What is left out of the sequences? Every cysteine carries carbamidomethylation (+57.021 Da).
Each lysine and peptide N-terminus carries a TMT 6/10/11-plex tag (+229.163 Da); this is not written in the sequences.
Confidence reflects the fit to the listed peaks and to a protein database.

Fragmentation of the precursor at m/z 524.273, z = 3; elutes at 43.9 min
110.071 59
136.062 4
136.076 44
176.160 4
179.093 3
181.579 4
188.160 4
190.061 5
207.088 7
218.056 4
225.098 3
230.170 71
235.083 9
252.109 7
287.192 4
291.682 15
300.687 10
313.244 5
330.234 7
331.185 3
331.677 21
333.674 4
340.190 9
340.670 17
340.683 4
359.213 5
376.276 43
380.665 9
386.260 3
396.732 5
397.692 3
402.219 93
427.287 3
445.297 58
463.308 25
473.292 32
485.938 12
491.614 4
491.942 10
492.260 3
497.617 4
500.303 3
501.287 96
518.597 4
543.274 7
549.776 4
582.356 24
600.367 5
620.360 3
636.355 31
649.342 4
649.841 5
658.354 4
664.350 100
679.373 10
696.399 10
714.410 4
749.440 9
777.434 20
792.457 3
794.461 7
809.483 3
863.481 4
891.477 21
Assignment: GDVYINHS(+79.97)K 99%
Chemical formula: C61[13C]8H110N15[15N]2O22P
Theoretical neutral mass: 1569.7958 Da
Share of listed intensity explained: 77%
Source protein: Vesicle transport v-SNARE protein VTI1, putative (PF3D7_1236000, Q8I563)
Protein positions: 130-138
Measured neutral mass: 1569.797 Da
Order not shown by the fragments: none
Fragment assignments:
110.071 59 immonium H
136.062 4 unassigned
136.076 44 immonium Y
176.160 4 unassigned
179.093 3 unassigned
181.579 4 unassigned
188.160 4 unassigned
190.061 5 unassigned
207.088 7 unassigned
218.056 4 unassigned
225.098 3 unassigned
230.170 71 whole tag
235.083 9 unassigned
252.109 7 int. NH
287.192 4 b1
291.682 15 y3-H3PO4²⁺
300.687 10 unassigned
313.244 5 unassigned
330.234 7 unassigned
331.185 3 unassigned
331.677 21 unassigned
333.674 4 unassigned
340.190 9 unassigned
340.670 17 y3²⁺
340.683 4 unassigned
359.213 5 unassigned
376.276 43 y1
380.665 9 unassigned
386.260 3 unassigned
396.732 5 unassigned
397.692 3 y4²⁺
402.219 93 b2
427.287 3 unassigned
445.297 58 y2-H3PO4
463.308 25 unassigned
473.292 32 a3
485.938 12 unassigned
491.614 4 parent-H3PO4³⁺
491.942 10 unassigned
492.260 3 unassigned
497.617 4 unassigned
500.303 3 unassigned
501.287 96 b3
518.597 4 parent-NH3³⁺
543.274 7 y2
549.776 4 unassigned
582.356 24 y3-H3PO4
600.367 5 unassigned
620.360 3 unassigned
636.355 31 a4
649.342 4 unassigned
649.841 5 unassigned
658.354 4 unassigned
664.350 100 b4
679.373 10 unassigned
696.399 10 y4-H3PO4
714.410 4 unassigned
749.440 9 a5
777.434 20 b5
792.457 3 unassigned
794.461 7 unassigned
809.483 3 y5-H3PO4
863.481 4 a6
891.477 21 b6

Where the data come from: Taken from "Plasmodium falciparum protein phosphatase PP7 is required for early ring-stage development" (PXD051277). The sample derives from Plasmodium falciparum 3D7. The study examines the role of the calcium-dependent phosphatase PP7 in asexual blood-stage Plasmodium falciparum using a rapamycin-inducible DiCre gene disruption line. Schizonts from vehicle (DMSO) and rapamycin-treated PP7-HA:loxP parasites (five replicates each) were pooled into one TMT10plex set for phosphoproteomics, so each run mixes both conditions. Conditions of this sample: strain: 3D7 DiCre PP7-HA:loxP; material: schizonts (saponin-lysed parasite pellet); medium: RPMI 1640 with Albumax II in human erythrocytes; extract: SMOAC phosphopeptide enrichment, basic reversed-phase fractionation; tmt channels: vehicle (DMSO) vs rapamycin-induced PP7 disruption, 5 each; fraction: fraction 4. The digesting enzyme was trypsin. The measurements used Orbitrap Eclipse as the mass spectrometer and HCD for fragmentation.